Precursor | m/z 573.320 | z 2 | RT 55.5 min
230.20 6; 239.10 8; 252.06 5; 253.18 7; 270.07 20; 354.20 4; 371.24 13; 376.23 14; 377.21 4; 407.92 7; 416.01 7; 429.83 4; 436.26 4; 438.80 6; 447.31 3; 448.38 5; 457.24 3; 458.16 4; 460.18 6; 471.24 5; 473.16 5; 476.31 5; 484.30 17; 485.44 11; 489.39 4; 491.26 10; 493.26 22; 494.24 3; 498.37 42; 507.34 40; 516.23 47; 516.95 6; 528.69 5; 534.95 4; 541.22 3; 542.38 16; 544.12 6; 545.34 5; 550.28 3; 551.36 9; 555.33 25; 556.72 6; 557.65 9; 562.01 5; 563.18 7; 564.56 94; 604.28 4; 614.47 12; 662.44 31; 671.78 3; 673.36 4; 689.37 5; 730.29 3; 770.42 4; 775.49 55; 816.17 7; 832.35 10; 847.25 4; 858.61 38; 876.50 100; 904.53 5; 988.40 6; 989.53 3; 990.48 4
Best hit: [+229.1629]-WFVLTHN, probability 99%
Bonds covered: 4 of 6
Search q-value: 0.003
Species: Homo sapiens
Observed mass: 1144.625 Da
Specificity: one end was not made by the enzyme
Residues the ladder does not order: W1-V3
Peak annotations:
mz,ion
876.50,b5
564.56,p-H2O 2+
775.49,b4
507.34,b6 2+
858.61,b5-H2O
662.44,b3
270.07,y2
484.30,y4
371.24,y3
253.18,y2-NH3
354.20,y3-NH3

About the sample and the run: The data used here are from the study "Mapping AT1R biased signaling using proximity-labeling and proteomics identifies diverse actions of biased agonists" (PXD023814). Sample: Homo sapiens. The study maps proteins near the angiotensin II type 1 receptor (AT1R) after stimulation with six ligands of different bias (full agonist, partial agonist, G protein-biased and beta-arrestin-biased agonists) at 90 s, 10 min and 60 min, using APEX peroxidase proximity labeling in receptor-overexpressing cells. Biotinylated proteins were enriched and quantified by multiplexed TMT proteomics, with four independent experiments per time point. Experimental condition: material: cells (streptavidin-enriched proximity-labeled proteins); genotype: doxycycline-inducible AT1R-APEX overexpression; extract: biotin-streptavidin enrichment; method: TMT multiplexed labeling, Orbitrap. Cleaved with trypsin. Fragmentation by CID. Expect fragment mass errors of up to 0.5 m/z.